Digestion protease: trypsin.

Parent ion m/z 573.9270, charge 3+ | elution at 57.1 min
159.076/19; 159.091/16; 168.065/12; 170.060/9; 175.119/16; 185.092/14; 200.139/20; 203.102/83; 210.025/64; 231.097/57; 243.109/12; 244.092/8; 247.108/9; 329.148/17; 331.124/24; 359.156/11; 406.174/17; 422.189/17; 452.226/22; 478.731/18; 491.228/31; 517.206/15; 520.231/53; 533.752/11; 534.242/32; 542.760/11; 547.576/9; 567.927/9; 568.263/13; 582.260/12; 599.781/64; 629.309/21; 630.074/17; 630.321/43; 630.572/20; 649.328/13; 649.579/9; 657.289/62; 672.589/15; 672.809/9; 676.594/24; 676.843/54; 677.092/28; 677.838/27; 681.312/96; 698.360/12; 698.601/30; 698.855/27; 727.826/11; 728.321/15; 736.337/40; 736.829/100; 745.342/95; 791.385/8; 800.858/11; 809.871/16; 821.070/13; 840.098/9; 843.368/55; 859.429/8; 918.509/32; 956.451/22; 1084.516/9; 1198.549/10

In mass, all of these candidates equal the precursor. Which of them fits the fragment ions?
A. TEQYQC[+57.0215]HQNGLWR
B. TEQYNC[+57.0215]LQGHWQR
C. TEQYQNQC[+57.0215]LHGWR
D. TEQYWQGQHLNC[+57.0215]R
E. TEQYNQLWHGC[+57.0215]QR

Best fit: E
The number of matched b and y ions is 8 for A, 10 for B, 10 for C, 8 for D and 17 for E.

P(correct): 99%
Peak annotations:
175.12 y1
520.23 y4
657.29 y5
329.15 y5^2
843.37 y6
422.19 y6^2
956.45 y7
478.73 y7^2
1084.52 y8
542.76 y8^2
1198.55 y9
599.78 y9^2
681.31 y10^2
745.34 y11^2
809.87 y12^2
231.10 b2
359.16 b3
534.24 y8-NH3^2
736.83 y11-NH3^2
800.86 y12-H2O^2
203.10 a2
567.93 prec-H2O^3
243.11 int NQ
406.17 int QYN
159.09 imm(W)
568.26 prec-H2O^3 iso1